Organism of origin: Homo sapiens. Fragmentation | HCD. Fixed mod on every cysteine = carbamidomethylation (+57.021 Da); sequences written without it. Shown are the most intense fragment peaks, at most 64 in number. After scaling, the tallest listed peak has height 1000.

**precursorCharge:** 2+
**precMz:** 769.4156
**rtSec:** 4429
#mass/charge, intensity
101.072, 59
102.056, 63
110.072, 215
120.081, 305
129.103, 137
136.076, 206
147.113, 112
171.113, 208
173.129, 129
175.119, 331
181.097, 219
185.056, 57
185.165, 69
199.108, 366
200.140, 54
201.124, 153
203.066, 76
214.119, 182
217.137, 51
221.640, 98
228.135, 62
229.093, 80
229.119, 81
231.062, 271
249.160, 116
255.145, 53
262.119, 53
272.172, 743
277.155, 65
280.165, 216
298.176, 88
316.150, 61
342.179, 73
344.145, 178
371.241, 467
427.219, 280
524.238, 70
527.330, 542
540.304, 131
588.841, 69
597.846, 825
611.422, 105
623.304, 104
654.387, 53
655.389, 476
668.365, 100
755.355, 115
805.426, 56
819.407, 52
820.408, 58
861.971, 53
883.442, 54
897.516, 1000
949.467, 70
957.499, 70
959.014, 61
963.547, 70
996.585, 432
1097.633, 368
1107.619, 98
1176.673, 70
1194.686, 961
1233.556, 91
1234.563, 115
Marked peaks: 175.119 -> y1, 272.172 -> y2, 371.241 -> y3, 527.330 -> y5, 655.389 -> y6, 897.516 -> y8, 996.585 -> y9, 1097.633 -> y10, 1194.686 -> y11, 597.846 -> y11(2+), 654.387 -> y12(2+), 231.062 -> b2, 344.145 -> b3, 883.442 -> b8, 255.145 -> y2-NH3, 1176.673 -> y11-H2O, 588.841 -> y11-H2O(2+), 524.238 -> b5-H2O, 623.304 -> b6-H2O, 203.066 -> a2, 316.150 -> a3, 171.113 -> internal PT-CO, 173.129 -> internal TV-CO, 181.097 -> internal PT-H2O, 199.108 -> internal PT, 201.124 -> internal TV, 229.119 -> internal DL, 280.165 -> internal PTV-H2O, 298.176 -> internal PTV, 427.219 -> internal DLPT, 540.304 -> internal PTVEL, 668.365 -> internal PTVELQ, 101.072 -> imm. Q, 102.056 -> imm. E
Peptide matches:
1. DDLPTVELQGVVPR 99%
Molecular formula: C67H112N18O23; Monoisotopic mass: 1536.8148 Da; Mass error: +1.2 ppm; Backbone bonds with an ion: 10 of 13; Source protein: Coagulation factor XIII A chain (F13A1, P00488); Residues: 25-38; Measured neutral mass: 1536.817 Da; Residues the ladder does not order: E7-L8, G10-V11